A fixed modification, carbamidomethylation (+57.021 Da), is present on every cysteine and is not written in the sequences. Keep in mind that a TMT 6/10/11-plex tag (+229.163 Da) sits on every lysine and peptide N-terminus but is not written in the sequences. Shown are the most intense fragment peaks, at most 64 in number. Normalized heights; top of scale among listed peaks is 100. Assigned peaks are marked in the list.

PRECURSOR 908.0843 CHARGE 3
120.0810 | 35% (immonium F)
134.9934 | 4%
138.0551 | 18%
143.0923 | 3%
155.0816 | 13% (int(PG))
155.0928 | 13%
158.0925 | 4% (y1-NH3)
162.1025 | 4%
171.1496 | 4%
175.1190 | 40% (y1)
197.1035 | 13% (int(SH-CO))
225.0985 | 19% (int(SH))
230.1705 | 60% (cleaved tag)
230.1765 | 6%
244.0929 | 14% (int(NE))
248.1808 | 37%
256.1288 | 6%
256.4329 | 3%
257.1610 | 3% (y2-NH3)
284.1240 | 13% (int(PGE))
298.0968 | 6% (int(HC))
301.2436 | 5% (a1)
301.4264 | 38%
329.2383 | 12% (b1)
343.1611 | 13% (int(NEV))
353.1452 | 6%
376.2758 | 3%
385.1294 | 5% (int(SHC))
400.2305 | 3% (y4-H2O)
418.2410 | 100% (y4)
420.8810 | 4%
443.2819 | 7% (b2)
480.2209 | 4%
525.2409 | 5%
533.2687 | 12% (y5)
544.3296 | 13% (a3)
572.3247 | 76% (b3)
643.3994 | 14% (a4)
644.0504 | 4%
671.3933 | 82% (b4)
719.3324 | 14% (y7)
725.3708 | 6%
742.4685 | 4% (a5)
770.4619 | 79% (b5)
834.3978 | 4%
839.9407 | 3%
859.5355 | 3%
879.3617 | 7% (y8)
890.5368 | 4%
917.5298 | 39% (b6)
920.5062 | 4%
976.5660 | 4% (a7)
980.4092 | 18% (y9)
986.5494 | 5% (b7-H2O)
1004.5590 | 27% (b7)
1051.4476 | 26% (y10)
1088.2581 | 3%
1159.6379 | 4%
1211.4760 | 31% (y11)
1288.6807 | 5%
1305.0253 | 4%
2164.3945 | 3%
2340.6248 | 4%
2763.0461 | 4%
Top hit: VNEVVFSPGESHCATCGEDGSVR
Certainty: secure
PTMs: only the fixed ones
Molecular formula: C109[13C]4H177N32[15N]O41S2
Calculated monoisotopic mass: 2721.2326 Da
Precursor error: -0.5 ppm
Backbone bonds with an ion: 15 of 22
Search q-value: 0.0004
Protein: WD repeat-containing protein 90 (Wdr90, Q6ZPG2)
Location: 1564-1586
Stretches of unproven order: P8-H12, G17-E18, G20-V22

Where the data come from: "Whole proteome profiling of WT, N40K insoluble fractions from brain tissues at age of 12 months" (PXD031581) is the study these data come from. Species sampled: Mus musculus. Recorded for this sample: run type: fraction series; material: hippocampus; time: 12 months of age; extract: RIPA-insoluble fraction (8 M urea, 2% SDS); tmt mix: wild type and N40K transgenic; fraction: 34. Protease: trypsin. Fragmentation was carried out by HCD, with Q Exactive HF as the instrument.